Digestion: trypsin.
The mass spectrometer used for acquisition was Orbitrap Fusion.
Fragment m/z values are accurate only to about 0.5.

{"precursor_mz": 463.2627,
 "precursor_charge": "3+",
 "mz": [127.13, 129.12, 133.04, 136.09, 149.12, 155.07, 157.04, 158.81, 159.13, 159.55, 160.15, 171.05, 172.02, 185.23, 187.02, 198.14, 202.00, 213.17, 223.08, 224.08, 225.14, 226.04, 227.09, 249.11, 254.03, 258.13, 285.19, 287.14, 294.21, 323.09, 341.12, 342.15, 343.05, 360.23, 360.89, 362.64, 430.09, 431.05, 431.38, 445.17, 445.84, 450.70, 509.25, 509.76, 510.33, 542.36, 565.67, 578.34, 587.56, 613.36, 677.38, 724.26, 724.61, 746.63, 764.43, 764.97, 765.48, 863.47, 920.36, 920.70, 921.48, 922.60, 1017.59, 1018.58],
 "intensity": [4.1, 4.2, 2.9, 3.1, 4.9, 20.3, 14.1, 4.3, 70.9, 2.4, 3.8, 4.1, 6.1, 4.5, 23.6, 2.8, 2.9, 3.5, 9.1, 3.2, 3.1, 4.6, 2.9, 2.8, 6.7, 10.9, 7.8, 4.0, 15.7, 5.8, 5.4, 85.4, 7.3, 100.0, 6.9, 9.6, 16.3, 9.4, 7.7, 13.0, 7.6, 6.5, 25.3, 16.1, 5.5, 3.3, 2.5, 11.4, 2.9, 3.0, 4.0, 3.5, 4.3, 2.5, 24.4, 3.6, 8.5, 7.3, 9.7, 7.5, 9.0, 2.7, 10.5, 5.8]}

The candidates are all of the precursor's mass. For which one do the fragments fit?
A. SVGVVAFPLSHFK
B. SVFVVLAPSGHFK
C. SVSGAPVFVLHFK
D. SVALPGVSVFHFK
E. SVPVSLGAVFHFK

Option D. Looking at matched b and y ions, we get 4 for A, 3 for B, 4 for C, 12 for D and 5 for E.

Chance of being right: 99%
Peak labels:
129.12: y1-H2O
159.13: a2
187.02: b2
258.13: b3
294.21: y2
431.38: y3
509.25: y9++
578.34: y4
677.38: y5
764.43: y6
863.47: y7
920.36: y8
1017.59: y9
1018.58: y9 13C